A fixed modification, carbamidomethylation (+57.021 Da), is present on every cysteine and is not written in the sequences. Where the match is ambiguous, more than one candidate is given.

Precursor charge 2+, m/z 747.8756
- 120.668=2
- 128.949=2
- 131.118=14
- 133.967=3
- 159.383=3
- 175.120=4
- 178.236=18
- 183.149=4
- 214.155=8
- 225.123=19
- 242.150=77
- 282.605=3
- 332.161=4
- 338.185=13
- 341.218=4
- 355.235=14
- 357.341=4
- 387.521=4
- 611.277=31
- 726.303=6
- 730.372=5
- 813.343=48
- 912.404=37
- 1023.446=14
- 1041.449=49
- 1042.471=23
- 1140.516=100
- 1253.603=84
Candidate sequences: {"LQIVEVSDSGEYR": "high, 99%"}
Theoretical neutral mass: 1493.7362 Da
Explained intensity: 85%
Protein: Regulator of G-protein signaling loco isoform X1 (LOC113502048, A0A7E5WEV4)
Location: 1109-1121
Taxon: Trichoplusia ni
Residues whose order the peaks leave open: L1-Q2, S9-E11
Interpreted peaks: 175.120 (y1), 214.155 (a2), 225.123 (b2-17), 242.150 (b2), 338.185 (y2), 341.218 (internal QIV), 355.235 (b3), 611.277 (y5), 726.303 (y6), 813.343 (y7), 912.404 (y8), 1023.446 (y9-18), 1041.449 (y9), 1140.516 (y10), 1253.603 (y11)

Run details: The study's record names Spodoptera frugiperda and Trichoplusia ni. The sample: strain: High Five; material: cells; extract: tryptic peptides, high pH reversed-phase prefractionated; method: MaxQuant Andromeda peak list, HCD FTMS. Digested with trypsin. Fragments with a clear isotope pattern were recalculated as singly charged ions.